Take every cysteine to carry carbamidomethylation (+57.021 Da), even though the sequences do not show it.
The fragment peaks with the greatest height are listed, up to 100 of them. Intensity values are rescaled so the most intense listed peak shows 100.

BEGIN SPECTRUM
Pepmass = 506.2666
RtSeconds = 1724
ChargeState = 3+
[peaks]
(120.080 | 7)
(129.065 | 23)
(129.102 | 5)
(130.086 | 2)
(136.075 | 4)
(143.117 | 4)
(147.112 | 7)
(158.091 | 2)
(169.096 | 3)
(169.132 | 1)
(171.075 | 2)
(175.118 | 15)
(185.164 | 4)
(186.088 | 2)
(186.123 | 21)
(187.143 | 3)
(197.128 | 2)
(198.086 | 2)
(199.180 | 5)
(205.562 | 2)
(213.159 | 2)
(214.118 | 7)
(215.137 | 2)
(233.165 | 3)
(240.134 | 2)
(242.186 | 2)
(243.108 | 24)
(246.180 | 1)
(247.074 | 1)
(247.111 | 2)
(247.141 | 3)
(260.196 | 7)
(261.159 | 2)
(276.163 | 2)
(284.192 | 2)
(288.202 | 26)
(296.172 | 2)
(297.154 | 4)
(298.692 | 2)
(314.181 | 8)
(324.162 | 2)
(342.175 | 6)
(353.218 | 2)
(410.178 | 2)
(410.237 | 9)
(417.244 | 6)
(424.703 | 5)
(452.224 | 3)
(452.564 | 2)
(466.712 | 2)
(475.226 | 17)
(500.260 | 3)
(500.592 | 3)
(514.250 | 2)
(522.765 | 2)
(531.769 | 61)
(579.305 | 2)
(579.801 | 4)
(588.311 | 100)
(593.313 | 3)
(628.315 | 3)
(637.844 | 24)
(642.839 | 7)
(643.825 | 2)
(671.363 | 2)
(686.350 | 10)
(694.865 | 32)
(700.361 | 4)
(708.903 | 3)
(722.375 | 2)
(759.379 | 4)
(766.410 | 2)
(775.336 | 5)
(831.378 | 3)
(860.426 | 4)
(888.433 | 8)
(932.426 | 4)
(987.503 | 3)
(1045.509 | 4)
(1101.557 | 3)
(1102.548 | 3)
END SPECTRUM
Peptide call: GANVILTCRDEIR (99%)
Modified residues: only the fixed ones; Molecular formula: C62H109N21O21S; Mass error: -3.2 ppm; Explained intensity: 73%; Bonds covered: 9 of 12; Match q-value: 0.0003; Measured neutral mass: 1515.778 Da
Identified fragments: y9++ (588.311), y8++ (531.769), y11++ (694.865), y2 (288.202), y10++ (637.844), b3 (243.108), b2 (129.065), int(NV-CO) (186.123), y7++ (475.226), y1 (175.118), y11-NH3++ (686.350), a4 (314.181), int(NV) (214.118), y3 (417.244), b4 (342.175), y6++ (424.703), y7-NH3 (932.426), y8-NH3 (1045.509), int(VI-CO) (185.164), y9-NH3++ (579.801), precursor-NH3+++ (500.592), int(LT-CO) (187.143), y6-NH3 (831.378), precursor-H2O+++ (500.260), y7-NH3++ (466.712), int(AN) (186.088), int(LT) (215.137), y8-H2O++ (522.765), y1-NH3 (158.091), int(VI) (213.159), int(LT-H2O) (197.128), y9-H2O++ (579.305), b4-H2O (324.162)

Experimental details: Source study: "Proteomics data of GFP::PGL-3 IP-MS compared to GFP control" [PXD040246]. The sample analysed here came from Caenorhabditis elegans. Sample conditions: material: embryos; treatment: heat stress (26 °C); extract: GFP-Trap immunoprecipitation. Proteins were subjected to digestion with trypsin. Spectra were recorded on Orbitrap Exploris 480 using HCD fragmentation.